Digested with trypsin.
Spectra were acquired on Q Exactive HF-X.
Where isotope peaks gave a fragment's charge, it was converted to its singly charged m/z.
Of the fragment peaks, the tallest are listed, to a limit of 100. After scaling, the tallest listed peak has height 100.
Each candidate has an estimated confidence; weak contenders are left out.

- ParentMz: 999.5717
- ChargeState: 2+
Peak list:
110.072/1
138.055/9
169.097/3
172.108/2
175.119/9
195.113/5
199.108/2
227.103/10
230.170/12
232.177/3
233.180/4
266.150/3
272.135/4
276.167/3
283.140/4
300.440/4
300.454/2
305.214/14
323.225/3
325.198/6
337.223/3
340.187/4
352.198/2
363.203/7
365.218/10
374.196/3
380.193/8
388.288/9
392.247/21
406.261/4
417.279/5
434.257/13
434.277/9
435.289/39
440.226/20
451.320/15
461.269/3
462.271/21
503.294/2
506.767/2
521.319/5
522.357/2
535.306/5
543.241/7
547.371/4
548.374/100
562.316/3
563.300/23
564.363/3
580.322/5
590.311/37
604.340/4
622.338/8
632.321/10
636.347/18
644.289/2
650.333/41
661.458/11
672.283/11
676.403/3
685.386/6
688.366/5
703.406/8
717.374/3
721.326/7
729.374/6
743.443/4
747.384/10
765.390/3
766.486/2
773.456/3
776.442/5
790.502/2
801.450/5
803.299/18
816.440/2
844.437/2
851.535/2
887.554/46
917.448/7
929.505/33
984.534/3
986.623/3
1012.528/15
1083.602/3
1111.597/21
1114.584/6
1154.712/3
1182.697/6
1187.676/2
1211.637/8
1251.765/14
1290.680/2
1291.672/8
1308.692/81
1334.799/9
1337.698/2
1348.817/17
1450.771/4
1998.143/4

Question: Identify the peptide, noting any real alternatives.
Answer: [TMTpro]-EESPPPAVPEIPK[TMTpro]
Match probability: 0.99
Next best: none in contention

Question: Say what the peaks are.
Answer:
internal PPA: 266.150
tag ion: 305.214
internal PEI: 340.187
internal PPPA: 363.203
internal PPAV: 365.218
a1: 406.261
b1: 434.257
y1: 451.320
internal PPPAV: 462.271
a2: 535.306
y2: 548.374
b2: 563.300
a3: 622.338
b3-H2O: 632.321
b3: 650.333
y3: 661.458
b4-H2O: 729.374
b4: 747.384
y4: 790.502
a5: 816.440
b5: 844.437
y5: 887.554
a7: 984.534
y6: 986.623
b7: 1012.528
a8: 1083.602
b8: 1111.597
y8: 1154.712
y9: 1251.765
b10: 1337.698
y10: 1348.817
b11: 1450.771
prec: 1998.143

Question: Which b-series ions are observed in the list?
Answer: b1, b2, b3, b4, b5, b7, b8, b10 and b11.

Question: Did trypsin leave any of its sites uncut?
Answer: No, none.

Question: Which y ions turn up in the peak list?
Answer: y1, y2, y3, y4, y5, y6, y8, y9 and y10.

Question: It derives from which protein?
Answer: Titin (TTN, Q8WZ42), residues 10319 to 10331.